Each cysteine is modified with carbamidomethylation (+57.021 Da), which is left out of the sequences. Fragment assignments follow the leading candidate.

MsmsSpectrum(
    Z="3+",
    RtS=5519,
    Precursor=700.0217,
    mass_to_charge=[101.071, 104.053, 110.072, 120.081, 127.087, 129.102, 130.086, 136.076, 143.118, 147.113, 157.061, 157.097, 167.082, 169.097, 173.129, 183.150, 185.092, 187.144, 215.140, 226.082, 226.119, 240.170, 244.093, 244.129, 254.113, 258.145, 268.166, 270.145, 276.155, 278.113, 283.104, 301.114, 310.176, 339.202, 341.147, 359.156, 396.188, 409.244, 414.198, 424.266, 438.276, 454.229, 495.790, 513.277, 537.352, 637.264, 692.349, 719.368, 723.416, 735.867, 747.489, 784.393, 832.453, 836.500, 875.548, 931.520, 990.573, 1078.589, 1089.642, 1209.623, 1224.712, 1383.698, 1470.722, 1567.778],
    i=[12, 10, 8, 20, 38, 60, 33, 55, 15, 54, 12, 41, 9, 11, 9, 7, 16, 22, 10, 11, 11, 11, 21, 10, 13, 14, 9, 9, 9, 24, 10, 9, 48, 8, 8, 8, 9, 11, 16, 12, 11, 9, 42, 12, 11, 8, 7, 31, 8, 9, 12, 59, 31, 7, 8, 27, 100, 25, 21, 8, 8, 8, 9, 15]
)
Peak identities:
y1 +K: 147.11
y2 +E: 276.16
y6: 719.37
y7 +L: 832.45
y8 +V: 931.52
y9 +F: 1078.59
y10 +M: 1209.62
y12 +SS: 1383.70
y12²⁺: 692.35
y13 +S: 1470.72
y13²⁺: 735.87
y14 +P: 1567.78
y14²⁺: 784.39
b2 +VG: 157.10
b3 +S: 244.13
y1-NH3: 130.09
y2-H2O: 258.15
b3-H2O: 226.12
a2: 129.10
internal PS-H2O: 167.08
internal PS: 185.09
internal PSSS: 359.16
internal PSSSMF: 637.26
imm M: 104.05
imm F: 120.08
Top hit: VGSSSLPSSSMFVLGRTEEK
Match probability: 0.99
Calculated mass: 2097.0412 Da | Mass error: +1.0 ppm | Share of listed intensity explained: 44% | Backbone bonds with an ion: 12 of 19 | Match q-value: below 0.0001 | Precursor neutral mass: 2097.043 Da | Residues the ladder does not order: V1-G2, S4-L6, G15-E18

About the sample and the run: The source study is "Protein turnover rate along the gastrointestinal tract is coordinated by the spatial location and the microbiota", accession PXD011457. The sample under study is from Mus musculus. Sample conditions: fraction: SAX fraction pH 11. The digest was prepared with trypsin. Precursor fragmentation: HCD.